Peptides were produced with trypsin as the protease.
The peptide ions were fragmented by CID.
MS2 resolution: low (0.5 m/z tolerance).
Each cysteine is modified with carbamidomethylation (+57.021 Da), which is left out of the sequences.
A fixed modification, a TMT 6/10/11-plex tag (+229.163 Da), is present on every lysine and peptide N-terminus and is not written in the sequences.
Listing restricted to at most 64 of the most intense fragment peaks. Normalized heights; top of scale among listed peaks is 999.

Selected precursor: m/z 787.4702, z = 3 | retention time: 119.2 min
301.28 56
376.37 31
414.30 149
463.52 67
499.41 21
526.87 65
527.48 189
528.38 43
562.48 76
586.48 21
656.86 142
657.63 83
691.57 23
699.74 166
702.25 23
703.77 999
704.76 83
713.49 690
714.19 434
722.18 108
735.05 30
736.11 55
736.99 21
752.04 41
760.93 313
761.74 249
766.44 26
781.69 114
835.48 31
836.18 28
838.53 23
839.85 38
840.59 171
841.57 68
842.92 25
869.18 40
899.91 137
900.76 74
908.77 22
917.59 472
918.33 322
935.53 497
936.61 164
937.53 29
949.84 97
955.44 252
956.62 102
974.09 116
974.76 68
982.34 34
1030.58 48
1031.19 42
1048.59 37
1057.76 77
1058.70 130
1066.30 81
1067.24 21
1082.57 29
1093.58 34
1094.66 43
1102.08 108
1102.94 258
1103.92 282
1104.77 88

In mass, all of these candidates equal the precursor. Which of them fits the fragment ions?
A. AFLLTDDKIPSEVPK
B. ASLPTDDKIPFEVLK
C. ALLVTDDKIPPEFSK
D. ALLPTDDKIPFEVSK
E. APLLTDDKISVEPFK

Candidate D: ALLPTDDKIPFEVSK. Matched ions (b and y): 7 for A, 5 for B, 14 for C, 24 for D and 13 for E.

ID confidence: confident
Peaks accounted for: 301.28 [b1]; 376.37 [y1]; 414.30 [b2]; 499.41 [a3]; 527.48 [b3]; 528.38 [b3 13C]; 562.48 [y3]; 656.86 [b8^2]; 691.57 [y4]; 703.77 [y8^2]; 713.49 [b9^2]; 760.93 [y9^2]; 781.69 [prec-18^3]; 835.48 [b11^2]; 838.53 [y5]; 840.59 [b6]; 841.57 [b6 13C]; 869.18 [y11^2]; 899.91 [b12^2]; 917.59 [y12^2]; 935.53 [y6]; 936.61 [y6 13C]; 949.84 [b13^2]; 955.44 [b7]; 956.62 [b7 13C]; 974.09 [y13^2]; 1048.59 [y7]